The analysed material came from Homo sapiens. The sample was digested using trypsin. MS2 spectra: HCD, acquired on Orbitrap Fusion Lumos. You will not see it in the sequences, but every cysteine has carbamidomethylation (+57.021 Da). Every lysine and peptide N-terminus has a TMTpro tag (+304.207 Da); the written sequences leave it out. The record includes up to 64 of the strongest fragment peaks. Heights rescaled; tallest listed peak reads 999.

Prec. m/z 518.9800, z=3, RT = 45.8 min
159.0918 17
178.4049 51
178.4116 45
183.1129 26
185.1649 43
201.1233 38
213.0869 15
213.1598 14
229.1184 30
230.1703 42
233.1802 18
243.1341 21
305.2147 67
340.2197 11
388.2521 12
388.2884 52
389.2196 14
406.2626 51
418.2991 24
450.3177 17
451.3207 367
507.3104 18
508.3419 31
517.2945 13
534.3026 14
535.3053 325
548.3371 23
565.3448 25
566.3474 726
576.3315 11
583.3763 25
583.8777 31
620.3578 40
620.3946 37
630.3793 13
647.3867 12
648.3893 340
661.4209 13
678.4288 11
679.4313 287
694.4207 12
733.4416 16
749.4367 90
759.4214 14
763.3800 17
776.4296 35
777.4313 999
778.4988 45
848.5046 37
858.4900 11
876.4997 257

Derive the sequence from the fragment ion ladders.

The precursor is at m/z 518.9800, its charge is 3+, and its neutral mass is 1553.918 Da.

Start at 19.018 (water plus a proton) and follow the y series from the C-terminus:
y1 451.3207: +432.3029 = K(+304.21)
y2 566.3474: +115.0267 = D
y3 679.4313: +113.0839 = L/I
y4 778.4988: +99.0675 = V
MH+ - last y ion: 776.43 = unidentified residues

In the b series, reading runs from the N-terminus and begins at a proton (1.007):
b1 406.2626: +405.2553 = T with the terminal +304.21
b2 535.3053: +129.0427 = E
b3 648.3893: +113.0840 = L/I
b4 777.4313: +129.0420 = E
b5 876.4997: +99.0684 = V
Last b ion to MH+ minus water: 660.42 = unidentified residues

Assigned peptide TELEVLDK, theoretical mass 1553.916 Da. The ladders do not distinguish L from I.

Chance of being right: 0.99
Identified fragments:
mz,ion
185.1649,VL-CO internal
201.1233,EV-CO internal
213.1598,VL internal
229.1184,EV internal
243.1341,EL internal
305.2147,intact tag
340.2197,y3 2+
406.2626,b1
451.3207,y1
507.3104,a2
517.2945,b2-H2O
535.3053,b2
548.3371,y2-H2O
566.3474,y2
620.3946,a3
630.3793,b3-H2O
648.3893,b3
661.4209,y3-H2O
679.4313,y3
749.4367,a4
759.4214,b4-H2O
777.4313,b4
778.4988,y4
848.5046,a5
858.4900,b5-H2O
876.4997,b5